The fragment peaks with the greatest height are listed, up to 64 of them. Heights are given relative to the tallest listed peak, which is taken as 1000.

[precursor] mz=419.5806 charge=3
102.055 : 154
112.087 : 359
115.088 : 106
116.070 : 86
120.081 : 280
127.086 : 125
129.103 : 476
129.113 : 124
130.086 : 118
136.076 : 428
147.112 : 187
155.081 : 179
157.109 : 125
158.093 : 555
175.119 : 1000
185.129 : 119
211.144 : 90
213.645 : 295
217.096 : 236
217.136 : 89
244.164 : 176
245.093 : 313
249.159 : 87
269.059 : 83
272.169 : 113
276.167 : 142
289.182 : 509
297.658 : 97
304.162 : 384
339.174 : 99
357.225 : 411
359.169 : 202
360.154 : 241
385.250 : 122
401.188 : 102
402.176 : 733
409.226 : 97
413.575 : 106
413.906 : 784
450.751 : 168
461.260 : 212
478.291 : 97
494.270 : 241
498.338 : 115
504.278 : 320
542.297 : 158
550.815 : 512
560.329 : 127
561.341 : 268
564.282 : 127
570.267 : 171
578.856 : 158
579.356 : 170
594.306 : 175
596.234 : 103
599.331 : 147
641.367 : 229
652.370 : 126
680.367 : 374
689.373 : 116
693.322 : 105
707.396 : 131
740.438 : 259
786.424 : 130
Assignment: RLSPPEVFRR
Confidence: 99%
PTMs: none
Formula: C56H93N19O14
Calculated mass: 1255.7149 Da
Error: +4.0 ppm
Bond coverage: 7 of 9
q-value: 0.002
From protein: Transcription-repair-coupling factor (mfd, A0A1M6CV86)
Neutral mass: 1255.720 Da
Residues whose order the peaks leave open: F8-R9
Peak annotations:
102.055 : 154 "imm(E)"
112.087 : 359 "imm(R-17)"
115.088 : 106 "?"
116.070 : 86 "?"
120.081 : 280 "imm(F)"
127.086 : 125 "b2-17^2"
129.103 : 476 "?"
129.113 : 124 "a1"
130.086 : 118 "?"
136.076 : 428 "?"
147.112 : 187 "?"
155.081 : 179 "?"
157.109 : 125 "y1-18"
158.093 : 555 "y1-17"
175.119 : 1000 "y1"
185.129 : 119 "?"
211.144 : 90 "?"
213.645 : 295 "?"
217.096 : 236 "?"
217.136 : 89 "?"
244.164 : 176 "?"
245.093 : 313 "?"
249.159 : 87 "?"
269.059 : 83 "?"
272.169 : 113 "?"
276.167 : 142 "b5^2"
289.182 : 509 "y4^2"
297.658 : 97 "?"
304.162 : 384 "?"
339.174 : 99 "?"
357.225 : 411 "b3"
359.169 : 202 "?"
360.154 : 241 "?"
385.250 : 122 "?"
401.188 : 102 "?"
402.176 : 733 "?"
409.226 : 97 "?"
413.575 : 106 "prec-18^3"
413.906 : 784 "prec-17^3"
450.751 : 168 "y7^2"
461.260 : 212 "y3-17"
478.291 : 97 "y3"
494.270 : 241 "y8^2"
498.338 : 115 "?"
504.278 : 320 "?"
542.297 : 158 "y9-17^2"
550.815 : 512 "y9^2"
560.329 : 127 "y4-17"
561.341 : 268 "?"
564.282 : 127 "?"
570.267 : 171 "?"
578.856 : 158 "?"
579.356 : 170 "?"
594.306 : 175 "?"
596.234 : 103 "?"
599.331 : 147 "?"
641.367 : 229 "?"
652.370 : 126 "?"
680.367 : 374 "b6"
689.373 : 116 "y5-17"
693.322 : 105 "?"
707.396 : 131 "?"
740.438 : 259 "?"
786.424 : 130 "y6-17"

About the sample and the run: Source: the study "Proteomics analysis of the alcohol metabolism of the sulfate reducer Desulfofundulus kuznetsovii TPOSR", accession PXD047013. The sample was sourced from Desulfofundulus sp. TPOSR. Experimental condition: strain: TPOSR (DSM 110707); genome: GCF_011393055.1; material: cells; treatment: lactate (20 mM) as electron donor; time: mid-exponential phase. Proteins were digested with trypsin. Instrument: Orbitrap Exploris 480; fragmentation: HCD.